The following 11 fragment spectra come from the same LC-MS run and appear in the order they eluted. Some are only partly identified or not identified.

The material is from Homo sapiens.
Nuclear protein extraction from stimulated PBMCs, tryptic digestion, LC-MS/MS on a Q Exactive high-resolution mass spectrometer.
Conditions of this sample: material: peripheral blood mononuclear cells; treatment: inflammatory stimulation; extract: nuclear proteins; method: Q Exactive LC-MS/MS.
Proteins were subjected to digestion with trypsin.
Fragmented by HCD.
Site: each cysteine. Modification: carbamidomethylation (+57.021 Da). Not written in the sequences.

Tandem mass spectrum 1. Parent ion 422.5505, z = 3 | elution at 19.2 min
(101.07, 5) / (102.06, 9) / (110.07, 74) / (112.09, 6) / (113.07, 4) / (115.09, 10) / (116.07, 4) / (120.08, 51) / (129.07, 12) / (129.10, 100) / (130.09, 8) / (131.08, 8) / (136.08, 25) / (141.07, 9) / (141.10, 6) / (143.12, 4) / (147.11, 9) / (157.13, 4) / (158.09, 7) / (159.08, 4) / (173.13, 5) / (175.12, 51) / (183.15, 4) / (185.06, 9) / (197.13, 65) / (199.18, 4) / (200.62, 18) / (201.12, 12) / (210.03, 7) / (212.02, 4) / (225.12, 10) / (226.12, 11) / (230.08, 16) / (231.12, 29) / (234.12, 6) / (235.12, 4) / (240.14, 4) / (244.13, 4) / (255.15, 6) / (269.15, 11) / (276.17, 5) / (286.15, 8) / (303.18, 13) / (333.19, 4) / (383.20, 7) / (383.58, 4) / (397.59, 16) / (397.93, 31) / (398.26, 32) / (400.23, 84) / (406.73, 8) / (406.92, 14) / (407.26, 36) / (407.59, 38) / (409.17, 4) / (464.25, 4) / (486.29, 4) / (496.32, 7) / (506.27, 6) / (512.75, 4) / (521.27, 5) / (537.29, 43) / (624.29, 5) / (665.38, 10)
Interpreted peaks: 175.12 -> y1, 303.18 -> y2, 400.23 -> y3, 200.62 -> y3 2+, 537.29 -> y4, 269.15 -> y4 2+, 665.38 -> y5, 333.19 -> y5 2+, 406.73 -> y6 2+, 521.27 -> y8 2+, 225.12 -> b2, 158.09 -> y1-NH3, 286.15 -> y2-NH3, 383.20 -> y3-NH3, 512.75 -> y8-NH3 2+, 197.13 -> a2, 226.12 -> int. PQ, 230.08 -> int. DN, 235.12 -> int. HP, 276.17 -> int. FK, 101.07 -> immonium Q, 110.07 -> immonium H, 112.09 -> immonium R-NH3, 120.08 -> immonium F
Sequence: [Gln->pyro-Glu]-QLDNFKHPQR, 0.99
Mass error: -1.3 ppm | Protein: RNA-binding protein 12B (RBM12B, Q8IXT5)

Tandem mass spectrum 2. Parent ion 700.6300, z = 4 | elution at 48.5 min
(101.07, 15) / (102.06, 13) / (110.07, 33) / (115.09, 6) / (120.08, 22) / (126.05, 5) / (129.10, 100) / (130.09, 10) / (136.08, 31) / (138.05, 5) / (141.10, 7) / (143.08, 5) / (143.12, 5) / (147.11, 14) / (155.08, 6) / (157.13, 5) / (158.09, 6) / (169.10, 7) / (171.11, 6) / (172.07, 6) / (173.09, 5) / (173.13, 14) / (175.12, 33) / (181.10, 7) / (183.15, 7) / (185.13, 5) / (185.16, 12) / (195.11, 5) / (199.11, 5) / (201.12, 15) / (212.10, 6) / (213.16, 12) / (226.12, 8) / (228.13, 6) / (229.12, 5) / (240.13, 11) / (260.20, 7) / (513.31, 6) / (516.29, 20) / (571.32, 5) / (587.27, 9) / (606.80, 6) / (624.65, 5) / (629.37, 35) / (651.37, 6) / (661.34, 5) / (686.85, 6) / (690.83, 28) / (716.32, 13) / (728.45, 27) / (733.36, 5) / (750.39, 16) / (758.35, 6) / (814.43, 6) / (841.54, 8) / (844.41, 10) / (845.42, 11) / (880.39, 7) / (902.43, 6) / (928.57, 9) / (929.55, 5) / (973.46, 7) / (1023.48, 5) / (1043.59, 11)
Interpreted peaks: 175.12 -> y1, 516.29 -> y4, 629.37 -> y5, 728.45 -> y6, 841.54 -> y7, 928.57 -> y8, 1043.59 -> y9, 587.27 -> b5, 716.32 -> b6, 844.41 -> b7, 973.46 -> b8, 750.39 -> b13 2+, 814.43 -> b14 2+, 158.09 -> y1-NH3, 606.80 -> b10-H2O 2+, 101.07 -> immonium Q, 102.06 -> immonium E, 845.42 -> b7 isotope
Sequence: TREAEEKEKEGIVKQDSLVINLNR as its M+1 isotope, 0.90
Protein: FACT complex subunit SPT16 (SUPT16H, Q9Y5B9)

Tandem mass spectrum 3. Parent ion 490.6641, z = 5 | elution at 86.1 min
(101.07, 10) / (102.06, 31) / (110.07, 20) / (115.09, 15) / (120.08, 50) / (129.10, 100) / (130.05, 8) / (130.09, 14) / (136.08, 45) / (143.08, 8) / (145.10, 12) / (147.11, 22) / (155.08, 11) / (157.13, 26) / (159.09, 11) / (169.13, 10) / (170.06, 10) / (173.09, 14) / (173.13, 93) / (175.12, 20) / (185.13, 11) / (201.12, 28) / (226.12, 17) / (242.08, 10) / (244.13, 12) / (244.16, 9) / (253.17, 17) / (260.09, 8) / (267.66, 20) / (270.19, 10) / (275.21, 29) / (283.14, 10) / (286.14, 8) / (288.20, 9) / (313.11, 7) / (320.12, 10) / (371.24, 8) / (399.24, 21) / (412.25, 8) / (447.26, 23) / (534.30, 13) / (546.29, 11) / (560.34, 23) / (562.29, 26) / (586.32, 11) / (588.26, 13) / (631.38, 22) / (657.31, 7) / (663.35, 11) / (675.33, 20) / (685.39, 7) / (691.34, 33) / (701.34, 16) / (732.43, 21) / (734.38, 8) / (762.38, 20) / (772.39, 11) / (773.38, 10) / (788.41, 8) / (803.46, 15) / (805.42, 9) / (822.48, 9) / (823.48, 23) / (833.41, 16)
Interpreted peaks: 147.11 -> y1, 275.21 -> y2, 447.26 -> y4, 560.34 -> y5, 631.38 -> y6, 732.43 -> y7, 803.46 -> y8, 270.19 -> b2, 399.24 -> b3, 562.29 -> b4, 691.34 -> b5, 762.38 -> b6, 833.41 -> b7, 129.10 -> y1-H2O, 130.09 -> y1-NH3, 253.17 -> b2-NH3, 371.24 -> a3, 534.30 -> a4, 663.35 -> a5, 734.38 -> a6, 805.42 -> a7, 226.12 -> int. ATA-H2O, 244.13 -> int. ATA, 286.14 -> int. LGD, 102.06 -> immonium E, 136.08 -> immonium Y
Sequence: LREYEAALN[Deamidated]SKDAALATALGDKK, 0.98
Mass error: -0.8 ppm | Protein: Lamin-B1 (LMNB1, P20700)

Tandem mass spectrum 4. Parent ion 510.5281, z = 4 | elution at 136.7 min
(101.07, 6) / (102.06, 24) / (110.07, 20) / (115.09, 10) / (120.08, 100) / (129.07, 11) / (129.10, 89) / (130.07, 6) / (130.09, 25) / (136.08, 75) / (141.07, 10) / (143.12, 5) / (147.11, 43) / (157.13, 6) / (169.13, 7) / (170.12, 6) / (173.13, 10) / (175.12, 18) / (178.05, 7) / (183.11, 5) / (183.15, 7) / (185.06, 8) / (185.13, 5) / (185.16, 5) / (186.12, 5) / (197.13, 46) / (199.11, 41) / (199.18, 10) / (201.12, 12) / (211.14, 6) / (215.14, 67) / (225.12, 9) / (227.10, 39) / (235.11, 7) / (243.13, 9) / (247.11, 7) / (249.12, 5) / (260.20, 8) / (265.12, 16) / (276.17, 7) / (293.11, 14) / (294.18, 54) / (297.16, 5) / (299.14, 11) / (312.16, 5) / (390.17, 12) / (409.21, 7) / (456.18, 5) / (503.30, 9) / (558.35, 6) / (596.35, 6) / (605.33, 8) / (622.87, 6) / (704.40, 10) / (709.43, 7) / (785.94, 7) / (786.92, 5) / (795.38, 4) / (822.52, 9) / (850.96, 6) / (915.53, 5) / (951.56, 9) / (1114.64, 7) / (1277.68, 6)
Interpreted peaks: 147.11 -> y1, 294.18 -> y2, 409.21 -> y3, 605.33 -> y5, 558.35 -> y9 2+, 622.87 -> y10 2+, 704.40 -> y11 2+, 785.94 -> y12 2+, 243.13 -> b2, 129.10 -> y1-H2O, 130.09 -> y1-NH3, 276.17 -> y2-H2O, 225.12 -> b2-H2O, 102.06 -> a1, 215.14 -> a2, 169.13 -> int. PV-CO, 183.15 -> int. LP-CO, 197.13 -> int. PV, 199.11 -> int. PE-CO, 211.14 -> int. LP, 227.10 -> int. PE, 265.12 -> int. EY-CO, 293.11 -> int. EY, 312.16 -> int. PVD, 390.17 -> int. PEY, 456.18 -> int. EYY, 120.08 -> immonium F, 136.08 -> immonium Y
Sequence: ELPEYYELIRKPVDFK, 0.99
Mass error: +2.8 ppm

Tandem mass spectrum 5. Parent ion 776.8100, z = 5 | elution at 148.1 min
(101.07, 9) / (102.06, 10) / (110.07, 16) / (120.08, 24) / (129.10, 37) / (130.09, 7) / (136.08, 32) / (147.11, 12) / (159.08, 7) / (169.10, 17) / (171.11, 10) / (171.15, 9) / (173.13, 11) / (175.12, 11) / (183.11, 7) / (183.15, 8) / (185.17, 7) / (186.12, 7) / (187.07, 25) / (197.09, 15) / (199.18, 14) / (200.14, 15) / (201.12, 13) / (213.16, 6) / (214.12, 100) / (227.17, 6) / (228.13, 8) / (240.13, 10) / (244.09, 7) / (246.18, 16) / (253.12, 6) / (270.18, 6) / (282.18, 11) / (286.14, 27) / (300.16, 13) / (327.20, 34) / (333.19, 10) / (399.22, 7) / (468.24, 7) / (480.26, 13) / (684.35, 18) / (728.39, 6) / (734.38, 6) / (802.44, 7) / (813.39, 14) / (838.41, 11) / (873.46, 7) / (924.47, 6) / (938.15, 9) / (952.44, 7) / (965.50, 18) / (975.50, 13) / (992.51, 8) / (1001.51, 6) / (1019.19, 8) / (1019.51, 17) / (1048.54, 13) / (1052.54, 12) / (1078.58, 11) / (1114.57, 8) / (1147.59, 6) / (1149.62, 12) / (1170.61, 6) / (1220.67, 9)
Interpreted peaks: 147.11 -> y1, 246.18 -> y2, 802.44 -> y7, 965.50 -> y8, 1078.58 -> y9, 1149.62 -> y10, 1220.67 -> y11, 992.51 -> y18 2+, 1170.61 -> y21 2+, 938.15 -> y26 3+, 1019.19 -> y28 3+, 214.12 -> b2, 327.20 -> b3, 129.10 -> y1-H2O, 130.09 -> y1-NH3, 197.09 -> b2-NH3, 186.12 -> a2, 159.08 -> int. TG, 171.11 -> int. IG, 187.07 -> int. GE, 199.18 -> int. II-CO, 200.14 -> int. NI-CO, 227.17 -> int. II, 228.13 -> int. NI, 244.09 -> int. DQ, 286.14 -> int. GEV, 300.16 -> int. IGE, 399.22 -> int. IGEV, 101.07 -> immonium Q, 102.06 -> immonium E, 110.07 -> immonium H, 120.08 -> immonium F, 136.08 -> immonium Y, 1019.51 -> y28 3+ isotope
Sequence: VNIIGEVVDQGSTNLKIDHTGFSPHAAIYSTRPDVK as its M+1 isotope, 0.90
Protein: Gamma-adducin (ADD3, Q9UEY8)

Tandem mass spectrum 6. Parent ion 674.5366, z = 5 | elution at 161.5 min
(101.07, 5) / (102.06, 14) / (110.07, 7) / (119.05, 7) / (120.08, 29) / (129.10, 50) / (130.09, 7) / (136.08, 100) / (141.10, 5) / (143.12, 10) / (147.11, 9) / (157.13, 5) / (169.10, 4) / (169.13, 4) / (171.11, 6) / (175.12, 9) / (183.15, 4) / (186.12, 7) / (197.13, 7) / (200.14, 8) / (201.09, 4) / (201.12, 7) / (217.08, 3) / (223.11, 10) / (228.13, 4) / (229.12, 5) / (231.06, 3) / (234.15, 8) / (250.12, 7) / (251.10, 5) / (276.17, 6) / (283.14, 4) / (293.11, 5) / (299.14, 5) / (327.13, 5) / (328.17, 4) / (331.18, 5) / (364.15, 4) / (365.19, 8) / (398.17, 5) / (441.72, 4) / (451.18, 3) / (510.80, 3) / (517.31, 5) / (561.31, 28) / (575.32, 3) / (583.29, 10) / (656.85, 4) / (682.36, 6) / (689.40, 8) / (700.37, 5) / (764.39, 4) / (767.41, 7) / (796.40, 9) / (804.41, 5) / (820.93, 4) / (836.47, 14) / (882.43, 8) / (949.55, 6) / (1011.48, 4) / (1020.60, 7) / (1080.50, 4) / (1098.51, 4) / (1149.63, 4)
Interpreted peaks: 147.11 -> y1, 234.15 -> y2, 365.19 -> y3, 561.31 -> y5, 689.40 -> y6, 836.47 -> y7, 949.55 -> y8, 1020.60 -> y9, 510.80 -> y9 2+, 1149.63 -> y10, 575.32 -> y10 2+, 656.85 -> y11 2+, 700.37 -> y12 2+, 186.12 -> b2, 583.29 -> b5, 682.36 -> b6, 796.40 -> b7, 129.10 -> y1-H2O, 130.09 -> y1-NH3, 169.10 -> b2-NH3, 331.18 -> b3-H2O, 283.14 -> b5-H2O 2+, 143.12 -> int. AV-CO, 169.13 -> int. PV-CO, 171.11 -> int. AV, 197.13 -> int. PV, 201.09 -> int. EA, 201.12 -> int. ID-CO, 217.08 -> int. ES, 223.11 -> int. SY-CO, 229.12 -> int. ID, 231.06 -> int. DD, 251.10 -> int. SY, 276.17 -> int. FK, 293.11 -> int. YE, 299.14 -> int. YY-CO, 327.13 -> int. YY, 328.17 -> int. PVM, 364.15 -> int. YEA, 398.17 -> int. YYA, 451.18 -> int. SYEA, 102.06 -> immonium E, 120.08 -> immonium F, 136.08 -> immonium Y
Sequence: GKYYAVNYPLRDGIDDESYEAIFKPVMSK, 0.99
Mass error: +0.9 ppm | Protein: Histone deacetylase 1 (HDAC1, Q13547)

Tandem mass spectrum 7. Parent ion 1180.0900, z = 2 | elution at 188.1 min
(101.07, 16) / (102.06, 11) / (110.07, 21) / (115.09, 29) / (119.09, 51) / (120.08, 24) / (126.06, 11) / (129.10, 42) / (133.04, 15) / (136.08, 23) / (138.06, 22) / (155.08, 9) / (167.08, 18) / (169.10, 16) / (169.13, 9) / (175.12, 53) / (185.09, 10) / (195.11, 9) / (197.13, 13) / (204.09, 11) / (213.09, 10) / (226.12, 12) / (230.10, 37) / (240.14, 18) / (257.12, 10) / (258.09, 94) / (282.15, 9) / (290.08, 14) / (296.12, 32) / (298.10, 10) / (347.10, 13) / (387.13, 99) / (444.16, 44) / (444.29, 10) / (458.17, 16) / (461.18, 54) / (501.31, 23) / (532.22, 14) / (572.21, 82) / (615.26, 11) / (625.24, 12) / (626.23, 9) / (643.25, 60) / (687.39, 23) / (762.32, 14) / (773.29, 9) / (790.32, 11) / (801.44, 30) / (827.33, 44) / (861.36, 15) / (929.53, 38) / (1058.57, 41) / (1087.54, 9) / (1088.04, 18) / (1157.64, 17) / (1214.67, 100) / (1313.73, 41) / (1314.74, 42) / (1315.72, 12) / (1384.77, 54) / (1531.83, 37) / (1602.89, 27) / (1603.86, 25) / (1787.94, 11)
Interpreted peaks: 175.12 -> y1, 444.29 -> y4, 501.31 -> y5, 687.39 -> y6, 801.44 -> y7, 929.53 -> y8, 1058.57 -> y9, 1157.64 -> y10, 1214.67 -> y11, 1313.73 -> y12, 1384.77 -> y13, 1531.83 -> y14, 1602.89 -> y15, 1787.94 -> y17, 1087.54 -> y20 2+, 572.21 -> b5, 257.12 -> int. GQA, 347.10 -> int. CEG, 387.13 -> int. PCE, 444.16 -> int. PCEG, 458.17 -> int. APCE, 643.25 -> int. PCEGQA, 101.07 -> immonium Q, 102.06 -> immonium E, 120.08 -> immonium F, 133.04 -> immonium C(cam), 1088.04 -> y20 2+ isotope, 1314.74 -> y12 isotope
Sequence: [Carbamyl]-AAPCEGQAFAVGVEKNWGAVVR, 0.99
Mass error: +4.9 ppm | Protein: Zinc finger C3HC-type protein 1 (ZC3HC1, Q86WB0)

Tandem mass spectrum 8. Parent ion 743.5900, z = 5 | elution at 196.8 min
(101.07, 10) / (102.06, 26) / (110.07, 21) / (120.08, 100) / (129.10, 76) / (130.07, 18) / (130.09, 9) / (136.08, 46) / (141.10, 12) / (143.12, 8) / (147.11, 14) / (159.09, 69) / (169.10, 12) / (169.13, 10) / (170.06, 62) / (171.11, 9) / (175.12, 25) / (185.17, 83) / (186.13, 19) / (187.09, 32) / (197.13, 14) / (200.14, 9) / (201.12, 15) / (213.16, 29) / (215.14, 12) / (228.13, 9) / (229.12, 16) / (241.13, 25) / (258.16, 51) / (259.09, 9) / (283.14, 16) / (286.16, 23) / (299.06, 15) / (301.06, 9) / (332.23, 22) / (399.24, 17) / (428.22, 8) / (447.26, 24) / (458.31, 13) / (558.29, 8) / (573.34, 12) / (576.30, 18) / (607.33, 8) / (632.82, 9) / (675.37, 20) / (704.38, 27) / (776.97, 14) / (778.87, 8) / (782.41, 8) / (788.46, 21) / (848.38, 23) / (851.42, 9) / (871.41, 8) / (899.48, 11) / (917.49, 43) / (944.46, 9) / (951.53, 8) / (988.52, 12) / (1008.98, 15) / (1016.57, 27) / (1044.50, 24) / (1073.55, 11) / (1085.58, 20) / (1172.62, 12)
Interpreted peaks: 147.11 -> y1, 332.23 -> y3, 447.26 -> y4, 576.30 -> y5, 675.37 -> y6, 788.46 -> y7, 917.49 -> y8, 1016.57 -> y9, 213.16 -> b2, 399.24 -> b3, 129.10 -> y1-H2O, 130.09 -> y1-NH3, 558.29 -> y5-H2O, 899.48 -> y8-H2O, 185.17 -> a2, 428.22 -> int. PSDK, 102.06 -> immonium E, 120.08 -> immonium F, 159.09 -> immonium W
Sequence: LVWVPSDKSGFEPASLKEEVGEEAIVELVEN[Deamidated]GKK, 0.90
Mass error: +1.3 ppm | Protein: Myosin-9 (MYH9, P35579)

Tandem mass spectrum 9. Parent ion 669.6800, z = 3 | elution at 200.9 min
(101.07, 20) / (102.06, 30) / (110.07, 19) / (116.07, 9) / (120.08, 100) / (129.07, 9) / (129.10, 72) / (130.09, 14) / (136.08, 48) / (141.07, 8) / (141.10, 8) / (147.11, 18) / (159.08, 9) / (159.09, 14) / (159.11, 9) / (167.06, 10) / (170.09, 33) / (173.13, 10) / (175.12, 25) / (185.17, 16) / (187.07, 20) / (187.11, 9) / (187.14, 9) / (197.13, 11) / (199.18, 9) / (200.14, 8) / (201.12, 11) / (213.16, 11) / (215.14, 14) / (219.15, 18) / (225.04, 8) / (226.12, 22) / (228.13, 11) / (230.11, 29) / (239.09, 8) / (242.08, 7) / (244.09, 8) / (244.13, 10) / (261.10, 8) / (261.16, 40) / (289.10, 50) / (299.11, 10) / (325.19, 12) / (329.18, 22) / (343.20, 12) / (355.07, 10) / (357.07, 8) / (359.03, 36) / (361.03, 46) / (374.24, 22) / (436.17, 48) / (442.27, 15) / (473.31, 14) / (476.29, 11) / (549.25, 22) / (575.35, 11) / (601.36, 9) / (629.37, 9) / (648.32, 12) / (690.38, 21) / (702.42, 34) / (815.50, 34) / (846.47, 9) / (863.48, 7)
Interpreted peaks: 147.11 -> y1, 261.16 -> y2, 374.24 -> y3, 473.31 -> y4, 601.36 -> y5, 702.42 -> y6, 815.50 -> y7, 289.10 -> b2, 436.17 -> b3, 549.25 -> b4, 648.32 -> b5, 129.10 -> y1-H2O, 130.09 -> y1-NH3, 244.13 -> y2-NH3, 343.20 -> y6-NH3 2+, 261.10 -> a2, 244.09 -> int. GEG, 329.18 -> int. TQV, 442.27 -> int. VITQ, 101.07 -> immonium Q, 102.06 -> immonium E, 120.08 -> immonium F
Sequence: [Carbamyl]-NMFLVGEGDSVITQVLNK, 0.99
Mass error: +1.9 ppm | Protein: PC4 and SFRS1-interacting protein (PSIP1, O75475)

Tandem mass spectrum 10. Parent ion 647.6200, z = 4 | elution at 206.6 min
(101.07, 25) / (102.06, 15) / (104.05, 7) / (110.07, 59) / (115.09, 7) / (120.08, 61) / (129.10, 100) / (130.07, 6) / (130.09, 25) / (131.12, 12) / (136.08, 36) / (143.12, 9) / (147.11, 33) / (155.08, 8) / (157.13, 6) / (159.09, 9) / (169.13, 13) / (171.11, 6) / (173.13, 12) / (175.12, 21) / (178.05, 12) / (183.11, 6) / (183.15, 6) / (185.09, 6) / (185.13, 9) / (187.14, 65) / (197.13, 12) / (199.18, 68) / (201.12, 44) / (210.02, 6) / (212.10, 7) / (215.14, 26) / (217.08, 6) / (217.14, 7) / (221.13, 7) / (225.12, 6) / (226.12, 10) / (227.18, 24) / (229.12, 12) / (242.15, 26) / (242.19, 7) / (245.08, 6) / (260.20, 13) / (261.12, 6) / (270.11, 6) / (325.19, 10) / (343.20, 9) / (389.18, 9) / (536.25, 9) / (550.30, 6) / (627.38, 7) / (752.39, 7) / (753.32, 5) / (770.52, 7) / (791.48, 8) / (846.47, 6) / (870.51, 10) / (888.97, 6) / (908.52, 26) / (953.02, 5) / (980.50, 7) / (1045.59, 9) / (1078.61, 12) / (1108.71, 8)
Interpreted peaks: 147.11 -> y1, 260.20 -> y2, 187.14 -> y3 2+, 908.52 -> y7, 1045.59 -> y8, 888.97 -> y14 2+, 953.02 -> y15 2+, 227.18 -> b2, 129.10 -> y1-H2O, 130.09 -> y1-NH3, 242.19 -> y2-H2O, 199.18 -> a2, 197.13 -> int. TI-H2O, 201.12 -> int. DL-CO, 215.14 -> int. TI, 229.12 -> int. DL, 242.15 -> int. LQ, 261.12 -> int. PY, 389.18 -> int. PYQ, 536.25 -> int. PYQF, 101.07 -> immonium Q, 102.06 -> immonium E, 110.07 -> immonium H, 120.08 -> immonium F, 136.08 -> immonium Y
Sequence: ILLQ[Deamidated]TIKFDLQVEHPYQFLLK, 0.70 / ILLQTIKFDLQVEHPYQFLLK as its M+1 isotope, 0.15
Protein: Cyclin-K (CCNK, O75909)

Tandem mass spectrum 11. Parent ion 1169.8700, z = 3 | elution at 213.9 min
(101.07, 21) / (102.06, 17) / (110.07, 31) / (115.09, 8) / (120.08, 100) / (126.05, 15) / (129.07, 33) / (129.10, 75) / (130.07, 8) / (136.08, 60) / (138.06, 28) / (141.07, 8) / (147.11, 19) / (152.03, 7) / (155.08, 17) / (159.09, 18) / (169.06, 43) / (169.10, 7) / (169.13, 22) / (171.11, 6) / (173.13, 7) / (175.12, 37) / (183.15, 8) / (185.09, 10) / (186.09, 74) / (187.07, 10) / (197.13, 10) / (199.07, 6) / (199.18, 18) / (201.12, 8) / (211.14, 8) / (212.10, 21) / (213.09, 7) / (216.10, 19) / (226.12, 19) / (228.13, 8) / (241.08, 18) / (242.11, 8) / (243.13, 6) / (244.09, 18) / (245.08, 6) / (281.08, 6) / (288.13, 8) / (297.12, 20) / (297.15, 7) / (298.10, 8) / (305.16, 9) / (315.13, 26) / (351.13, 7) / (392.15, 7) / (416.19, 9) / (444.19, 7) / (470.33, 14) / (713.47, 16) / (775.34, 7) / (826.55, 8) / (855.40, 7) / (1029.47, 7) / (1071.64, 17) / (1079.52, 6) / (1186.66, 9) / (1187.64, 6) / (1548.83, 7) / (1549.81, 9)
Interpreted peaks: 147.11 -> y1, 470.33 -> y4, 713.47 -> y6, 826.55 -> y7, 1071.64 -> y9, 1186.66 -> y10, 1549.81 -> y13, 186.09 -> b2, 315.13 -> b3, 129.10 -> y1-H2O, 169.06 -> b2-NH3, 297.12 -> b3-H2O, 298.10 -> b3-NH3, 392.15 -> int. FED, 101.07 -> immonium Q, 102.06 -> immonium E, 120.08 -> immonium F, 136.08 -> immonium Y
Sequence: GQEAGGFFEDASQYDENLSFQ[Deamidated]DMNLSRPLLK, 0.35 / GQEAGGFFEDASQYDEN[Deamidated]LSFQDMNLSRPLLK, 0.35 / GQEAGGFFEDASQ[Deamidated]YDENLSFQDMNLSRPLLK, 0.15 / anything else, 0.15
Protein: Probable ATP-dependent RNA helicase DDX27 (DDX27, Q96GQ7)